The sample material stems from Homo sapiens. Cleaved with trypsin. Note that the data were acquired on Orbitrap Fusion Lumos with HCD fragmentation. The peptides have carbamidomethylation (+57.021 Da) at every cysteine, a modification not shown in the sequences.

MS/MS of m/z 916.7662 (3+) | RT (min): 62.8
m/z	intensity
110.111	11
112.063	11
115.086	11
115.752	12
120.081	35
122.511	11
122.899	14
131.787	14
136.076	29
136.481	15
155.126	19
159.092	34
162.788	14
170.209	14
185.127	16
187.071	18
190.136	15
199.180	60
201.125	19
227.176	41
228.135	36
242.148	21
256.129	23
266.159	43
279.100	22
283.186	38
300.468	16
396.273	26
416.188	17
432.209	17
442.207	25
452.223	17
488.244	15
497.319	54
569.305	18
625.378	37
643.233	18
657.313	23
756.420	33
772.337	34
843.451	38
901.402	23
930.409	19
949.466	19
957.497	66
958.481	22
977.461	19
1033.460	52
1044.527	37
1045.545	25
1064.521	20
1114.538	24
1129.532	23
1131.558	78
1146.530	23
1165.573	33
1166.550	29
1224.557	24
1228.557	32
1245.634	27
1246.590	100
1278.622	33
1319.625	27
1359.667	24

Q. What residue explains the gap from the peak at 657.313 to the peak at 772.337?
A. It works out to 115.024, which fits aspartate (D) (residue mass 115.027).

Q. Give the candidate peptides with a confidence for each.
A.
- LLEDGEDFNLGDALDSSNSMQTIQK[Label:13C(6)15N(2)], 99%

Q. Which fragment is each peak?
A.
y11: 1246.590
y10: 1131.558
y8: 957.497
a2: 199.180
y4: 497.319
b9: 1033.460
y2-NH3: 266.159
b2: 227.176
y7: 843.451
y2: 283.186
y5: 625.378
y9: 1044.527
int. NL: 228.135
imm(F): 120.081
b7: 772.337
y6: 756.420
y3: 396.273
y10-NH3: 1114.538
y12: 1359.667
b10: 1146.530
b8-H2O: 901.402
b6: 657.313
int. IQ: 242.148
y1: 155.126
int. GE: 187.071
int. AL: 185.127

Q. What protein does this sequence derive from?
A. Keratin, type I cytoskeletal 18 (KRT18, P05783), residues 383 to 407.

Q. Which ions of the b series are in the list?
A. b2, b6, b7, b9 and b10.

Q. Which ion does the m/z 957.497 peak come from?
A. m/z 957.497 represents y8, namely the last 8 residues (NSMQTIQK), charge 1+.